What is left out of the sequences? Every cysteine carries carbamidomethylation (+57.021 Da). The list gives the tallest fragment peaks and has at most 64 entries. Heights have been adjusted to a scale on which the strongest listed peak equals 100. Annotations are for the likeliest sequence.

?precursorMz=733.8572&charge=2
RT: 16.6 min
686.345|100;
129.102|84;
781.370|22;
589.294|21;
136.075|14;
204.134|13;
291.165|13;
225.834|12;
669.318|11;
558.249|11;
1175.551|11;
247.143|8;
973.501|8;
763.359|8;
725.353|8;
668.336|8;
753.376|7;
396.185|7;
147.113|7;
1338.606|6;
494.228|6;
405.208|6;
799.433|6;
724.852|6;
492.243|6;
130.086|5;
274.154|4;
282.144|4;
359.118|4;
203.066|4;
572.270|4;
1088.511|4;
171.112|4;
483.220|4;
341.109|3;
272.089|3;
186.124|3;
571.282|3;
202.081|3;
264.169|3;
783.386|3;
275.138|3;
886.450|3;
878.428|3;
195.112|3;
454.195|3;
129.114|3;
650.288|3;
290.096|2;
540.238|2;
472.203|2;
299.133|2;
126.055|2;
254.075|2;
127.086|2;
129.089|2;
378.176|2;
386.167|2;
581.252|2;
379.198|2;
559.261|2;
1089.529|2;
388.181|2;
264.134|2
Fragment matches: 147.113 (y1 +K), 204.134 (y2 +G), 291.165 (y3 +S), 405.208 (y4 +N), 492.243 (y5 +S), 589.294 (y6 +P), 686.345 (y7 +P), 799.433 (y8 +L), 886.450 (y9 +S), 973.501 (y10 +S), 1088.511 (y11 +D), 1175.551 (y12 +S), 1338.606 (y13 +Y), 379.198 (b3 +KYS), 494.228 (b4 +D), 581.252 (b5 +S), 781.370 (b7 +SL), 878.428 (b8 +P), 129.102 (y1-H2O), 130.086 (y1-NH3), 186.124 (y2-H2O), 388.181 (y4-NH3), 571.282 (y6-H2O), 572.270 (y6-NH3), 668.336 (y7-H2O), 669.318 (y7-NH3), 274.154 (b2-H2O), 275.138 (b2-NH3), 650.288 (b6-H2O), 763.359 (b7-H2O), 264.169 (a2), 753.376 (a7), 724.852 (precursor-H2O++), 725.353 (precursor-NH3++), 195.112 (int PP), 202.081 (int SN), 203.066 (int SD), 264.134 (int PPS-H2O), 272.089 (int SDS-H2O), 282.144 (int PPS), 290.096 (int SDS), 299.133 (int PSN), 386.167 (int PSNS), 396.185 (int PPSN), 483.220 (int PPSNS), 540.238 (int PPSNSG), 136.075 (immonium Y)
Best candidate: KYSDSSLPPSNSGK
Confidence: 99%
Elemental formula: C62H99N17O24; Calculated mass: 1465.7049 Da; Precursor error: -3.4 ppm; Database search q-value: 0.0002; Organism: Homo sapiens

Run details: Sample origin: Homo sapiens. Conditions of this sample: strain: Expi293F; material: purified recombinant PBAF complex bound to acetylated nucleosome; treatment: DSS cross-linking with ADP-BeF3. The digestion used trypsin. Tandem mass spectra were obtained on Q Exactive by means of HCD fragmentation.